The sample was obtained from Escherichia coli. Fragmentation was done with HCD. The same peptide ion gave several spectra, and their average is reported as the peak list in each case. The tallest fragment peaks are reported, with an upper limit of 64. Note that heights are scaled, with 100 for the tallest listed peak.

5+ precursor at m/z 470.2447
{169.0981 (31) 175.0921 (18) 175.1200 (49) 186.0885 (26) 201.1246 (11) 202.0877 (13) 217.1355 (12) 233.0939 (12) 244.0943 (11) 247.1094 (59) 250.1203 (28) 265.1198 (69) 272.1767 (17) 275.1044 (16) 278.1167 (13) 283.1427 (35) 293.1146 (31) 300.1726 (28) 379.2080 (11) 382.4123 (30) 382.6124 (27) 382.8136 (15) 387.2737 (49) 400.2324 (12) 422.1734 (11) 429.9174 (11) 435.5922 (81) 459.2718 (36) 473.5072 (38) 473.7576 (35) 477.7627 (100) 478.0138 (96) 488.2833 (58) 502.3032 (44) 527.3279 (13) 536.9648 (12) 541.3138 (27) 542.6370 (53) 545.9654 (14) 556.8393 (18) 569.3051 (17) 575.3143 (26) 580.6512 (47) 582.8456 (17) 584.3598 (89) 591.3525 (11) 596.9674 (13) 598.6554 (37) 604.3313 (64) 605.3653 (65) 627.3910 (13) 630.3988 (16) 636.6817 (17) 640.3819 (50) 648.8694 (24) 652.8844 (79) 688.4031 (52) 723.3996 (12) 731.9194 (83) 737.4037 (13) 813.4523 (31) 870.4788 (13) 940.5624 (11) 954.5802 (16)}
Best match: EYFPANYSAHGRPNIKDVLR
Assignment confidence: high
PTMs: none
Protein's organism: Escherichia coli
Stretches of unproven order: E1-Y2, G11-R12, P13-I15, V18-L19
Peaks accounted for: {"169.0981": "int(PA)", "175.1200": "y1", "186.0885": "int(AN)", "250.1203": "int(NY-CO)", "265.1198": "a2", "275.1044": "b2-H2O", "278.1167": "int(NY)", "283.1427": "int(PAN)", "293.1146": "b2", "382.4123": "y17^5", "382.6124": "y17^5 isotope", "382.8136": "y17^5 2nd isotope", "387.2737": "y3", "422.1734": "b3-H2O", "435.5922": "y11^3", "459.2718": "y12^3", "488.2833": "y13^3", "502.3032": "y4", "542.6370": "y14^3", "580.6512": "y15^3", "584.3598": "y10^2", "604.3313": "y16^3", "630.3988": "y5", "636.6817": "y17^3", "652.8844": "y11^2", "688.4031": "y12^2", "723.3996": "y13-NH3^2", "731.9194": "y13^2", "813.4523": "y14^2", "870.4788": "y15^2", "954.5802": "y8"}